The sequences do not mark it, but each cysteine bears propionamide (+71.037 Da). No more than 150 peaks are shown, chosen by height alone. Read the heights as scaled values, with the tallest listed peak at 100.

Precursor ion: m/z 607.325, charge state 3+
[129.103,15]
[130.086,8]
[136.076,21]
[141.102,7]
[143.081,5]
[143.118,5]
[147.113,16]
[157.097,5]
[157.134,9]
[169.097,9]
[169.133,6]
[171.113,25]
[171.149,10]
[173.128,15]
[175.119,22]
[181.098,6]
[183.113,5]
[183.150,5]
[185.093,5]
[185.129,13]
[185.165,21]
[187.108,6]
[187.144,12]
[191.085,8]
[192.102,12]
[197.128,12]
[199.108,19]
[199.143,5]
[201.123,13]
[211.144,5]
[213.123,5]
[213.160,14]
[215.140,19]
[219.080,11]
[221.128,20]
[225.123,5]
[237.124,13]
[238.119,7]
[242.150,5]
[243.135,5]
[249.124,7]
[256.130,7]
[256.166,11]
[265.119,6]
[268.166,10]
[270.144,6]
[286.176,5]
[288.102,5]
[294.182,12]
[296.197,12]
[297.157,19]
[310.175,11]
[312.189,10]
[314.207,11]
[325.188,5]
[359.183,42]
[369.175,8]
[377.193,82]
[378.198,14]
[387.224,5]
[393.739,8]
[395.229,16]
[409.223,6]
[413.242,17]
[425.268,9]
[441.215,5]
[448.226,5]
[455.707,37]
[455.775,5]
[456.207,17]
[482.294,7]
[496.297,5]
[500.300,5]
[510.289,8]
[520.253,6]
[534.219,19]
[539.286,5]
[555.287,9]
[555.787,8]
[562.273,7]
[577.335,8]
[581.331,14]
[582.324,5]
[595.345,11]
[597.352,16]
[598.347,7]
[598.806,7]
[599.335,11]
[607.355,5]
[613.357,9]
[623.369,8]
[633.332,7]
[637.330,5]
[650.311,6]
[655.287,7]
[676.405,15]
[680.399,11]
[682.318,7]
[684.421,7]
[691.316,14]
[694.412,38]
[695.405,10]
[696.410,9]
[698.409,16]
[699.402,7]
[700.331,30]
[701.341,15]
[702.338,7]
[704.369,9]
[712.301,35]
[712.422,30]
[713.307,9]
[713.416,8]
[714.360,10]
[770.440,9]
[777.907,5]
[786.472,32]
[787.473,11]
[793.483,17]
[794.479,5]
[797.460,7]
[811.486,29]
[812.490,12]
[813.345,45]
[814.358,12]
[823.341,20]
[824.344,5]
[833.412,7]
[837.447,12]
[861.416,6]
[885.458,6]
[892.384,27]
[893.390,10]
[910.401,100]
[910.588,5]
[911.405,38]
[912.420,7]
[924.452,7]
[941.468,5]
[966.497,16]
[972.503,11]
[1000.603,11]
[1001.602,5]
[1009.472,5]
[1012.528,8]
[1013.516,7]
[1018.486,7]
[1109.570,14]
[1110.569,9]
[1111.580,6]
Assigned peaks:
175.119: y(1) +R
377.193: y(2) +W(ox)
655.287: y(4) +YD
712.301: y(5) +G
813.345: y(6) +T
910.401: y(7) +P
455.707: y(7)^2
1009.472: y(8) +V
211.144: b(2) +LP
312.189: b(3) +T
425.268: b(4) +I
613.357: b(6) +TS
712.422: b(7) +V
811.486: b(8) +V
359.183: y(2)-18
892.384: y(7)-18
294.182: b(3)-18
595.345: b(6)-18
694.412: b(7)-18
793.483: b(8)-18
183.150: a(2)
238.119: internal-PTG-18
256.130: internal-PTG
268.166: internal-SVV-18
286.176: internal-SVV
296.197: internal-VVP
387.224: internal-TSVV
534.219: internal-PTGYD
599.335: internal-PTITSV
136.076: Imm-Y
378.198: y(2) isotope
456.207: y(7)^2 isotope
713.307: y(5) isotope
794.479: b(8)-18 isotope
812.490: b(8) isotope
893.390: y(7)-18 isotope
911.405: y(7) isotope
Shortlist:
1) LPTITSVVVPTGYDW(ox)R | fairly high, 90%
Theoretical neutral mass: 1818.9516 Da | Matched intensity: 42% | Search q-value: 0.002 | Neutral mass: 1818.953 Da | Order taken from the database: L1-P2, T5-S6, Y13-D14

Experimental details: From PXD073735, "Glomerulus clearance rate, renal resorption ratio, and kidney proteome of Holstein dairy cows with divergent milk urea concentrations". The sample analysed here came from Bos taurus. Recorded for this sample: strain: German Holstein; material: kidney cortex and medulla; medium: total mixed ration, 15% crude protein. Protease for the digest: trypsin. Mass spectrometer used: Q Exactive HF.